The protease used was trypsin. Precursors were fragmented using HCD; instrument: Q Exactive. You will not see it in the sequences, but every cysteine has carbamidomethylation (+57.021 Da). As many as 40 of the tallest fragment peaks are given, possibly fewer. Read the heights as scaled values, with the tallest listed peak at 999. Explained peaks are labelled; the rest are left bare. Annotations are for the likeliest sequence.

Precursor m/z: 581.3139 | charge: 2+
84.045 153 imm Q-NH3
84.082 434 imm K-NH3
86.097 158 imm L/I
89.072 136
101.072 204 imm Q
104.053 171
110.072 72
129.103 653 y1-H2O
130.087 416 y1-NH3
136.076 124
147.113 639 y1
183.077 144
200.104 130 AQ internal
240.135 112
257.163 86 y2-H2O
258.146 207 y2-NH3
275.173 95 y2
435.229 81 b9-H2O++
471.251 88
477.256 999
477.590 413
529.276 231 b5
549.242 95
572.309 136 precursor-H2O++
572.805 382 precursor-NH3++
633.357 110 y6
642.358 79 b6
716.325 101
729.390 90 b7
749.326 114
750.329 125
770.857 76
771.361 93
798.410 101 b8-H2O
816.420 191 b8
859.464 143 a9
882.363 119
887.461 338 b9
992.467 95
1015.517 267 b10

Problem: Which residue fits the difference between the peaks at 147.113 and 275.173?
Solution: The residue mass of glutamine (Q) is 128.059, which matches the gap of 128.060.

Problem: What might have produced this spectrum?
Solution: RLGSDLSSAQK [high, 99%]

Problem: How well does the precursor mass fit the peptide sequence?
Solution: Taking 581.3148 as the calculated m/z, the error equals -1.5 ppm.

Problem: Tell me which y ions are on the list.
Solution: y1, y2 and y6.

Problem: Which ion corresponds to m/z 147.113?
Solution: That's y1 at m/z 147.113, in other words the last residue (K), charge 1+.